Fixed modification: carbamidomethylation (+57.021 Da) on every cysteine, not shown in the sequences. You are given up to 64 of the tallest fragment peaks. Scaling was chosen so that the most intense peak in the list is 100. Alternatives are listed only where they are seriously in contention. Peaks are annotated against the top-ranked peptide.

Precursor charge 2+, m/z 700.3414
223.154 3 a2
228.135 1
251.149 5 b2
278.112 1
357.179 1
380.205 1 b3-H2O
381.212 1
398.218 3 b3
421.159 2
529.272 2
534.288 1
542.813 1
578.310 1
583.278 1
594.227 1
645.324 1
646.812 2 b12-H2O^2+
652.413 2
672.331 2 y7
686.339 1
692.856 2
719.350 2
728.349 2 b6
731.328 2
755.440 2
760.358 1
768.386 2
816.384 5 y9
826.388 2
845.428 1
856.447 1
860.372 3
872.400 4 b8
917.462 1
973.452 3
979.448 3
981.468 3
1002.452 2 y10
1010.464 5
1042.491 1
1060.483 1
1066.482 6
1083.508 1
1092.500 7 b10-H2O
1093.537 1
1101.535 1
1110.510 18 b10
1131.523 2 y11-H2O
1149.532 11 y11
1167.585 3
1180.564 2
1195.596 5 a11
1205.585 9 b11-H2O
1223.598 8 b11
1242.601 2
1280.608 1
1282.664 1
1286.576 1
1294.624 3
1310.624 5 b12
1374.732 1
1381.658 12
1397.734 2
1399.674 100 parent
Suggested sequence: HIFWGSGSHTLSA
Conf.: 0.99
Monoisotopic mass: 1398.6680 Da; Error: +0.1 ppm; Share of listed intensity explained: 67%; Backbone bonds with an ion: 8 of 12; Protein's organism: Mus musculus; Precursor neutral mass: 1398.668 Da; Termini: one end was not made by the enzyme; Stretches of unproven order: H1-I2, G5-S6, G7-S8, H9-T10

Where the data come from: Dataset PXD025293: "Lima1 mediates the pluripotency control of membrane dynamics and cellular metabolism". In terms of species, the sample is from Mus musculus. Conditions of this sample: treatment: proximity-dependent biotinylation of Lima1 interactors; extract: anti-biotin antibody enrichment of biotinylated peptides. Enzymatic digestion was performed using trypsin. Spectra from timsTOF Pro. Fragments with a clear isotope pattern were recalculated as singly charged ions.